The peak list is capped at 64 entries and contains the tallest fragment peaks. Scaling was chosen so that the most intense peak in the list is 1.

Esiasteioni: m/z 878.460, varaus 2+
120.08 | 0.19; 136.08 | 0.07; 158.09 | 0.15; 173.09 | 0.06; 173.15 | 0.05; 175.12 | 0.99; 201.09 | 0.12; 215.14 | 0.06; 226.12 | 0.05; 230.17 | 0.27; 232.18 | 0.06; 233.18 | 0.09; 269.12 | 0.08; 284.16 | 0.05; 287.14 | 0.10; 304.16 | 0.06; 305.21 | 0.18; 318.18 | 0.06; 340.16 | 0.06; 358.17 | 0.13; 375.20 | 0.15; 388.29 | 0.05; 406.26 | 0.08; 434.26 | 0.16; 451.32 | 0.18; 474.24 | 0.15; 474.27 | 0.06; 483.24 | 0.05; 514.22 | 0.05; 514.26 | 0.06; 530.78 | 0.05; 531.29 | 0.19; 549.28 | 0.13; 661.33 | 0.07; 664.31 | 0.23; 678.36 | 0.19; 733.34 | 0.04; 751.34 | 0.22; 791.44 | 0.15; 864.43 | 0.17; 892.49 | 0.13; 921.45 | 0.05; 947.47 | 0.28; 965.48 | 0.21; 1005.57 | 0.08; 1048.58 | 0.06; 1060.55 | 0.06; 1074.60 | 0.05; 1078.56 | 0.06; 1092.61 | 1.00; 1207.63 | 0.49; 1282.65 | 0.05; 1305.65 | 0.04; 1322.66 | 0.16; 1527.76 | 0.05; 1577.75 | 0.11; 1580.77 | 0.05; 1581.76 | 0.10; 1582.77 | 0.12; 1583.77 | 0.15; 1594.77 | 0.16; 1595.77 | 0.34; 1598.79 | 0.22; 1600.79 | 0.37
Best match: [TMTpro]-EDDSLTIFGVAER
Match probability: 99%
Modified residues: a TMTpro tag on the N-terminus | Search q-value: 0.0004 | Organism: Rattus norvegicus | Order taken from the database: none
Labelled peaks:
- y10, 1092.61
- y1, 175.12
- y11, 1207.63
- b6-H2O, 947.47
- b3, 664.31
- b4, 751.34
- b6, 965.48
- y6, 678.36
- y5, 531.29
- imm F, 120.08
- tag ion, 305.21
- b5, 864.43
- y12, 1322.66
- b1, 434.26
- y7, 791.44
- y1-NH3, 158.09
- y3, 375.20
- y8, 892.49
- y3-NH3, 358.17
- b2, 549.28
- internal AE, 201.09
- y2-NH3, 287.14
- y9, 1005.57
- a1, 406.26
- y6-NH3, 661.33
- b7-H2O, 1060.55
- b7, 1078.56
- internal LT, 215.14
- internal IFG, 318.18
- y2, 304.16
- y4, 474.27
- internal AE-CO, 173.09
- y5-NH3, 514.26
- y10-H2O, 1074.60
- b9, 1282.65
- y12-NH3, 1305.65
- b4-H2O, 733.34

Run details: Species: Rattus norvegicus. Experimental condition: material: whole brain. The peptides come from proteins digested with trypsin. Spectra were recorded on Orbitrap Fusion using HCD fragmentation.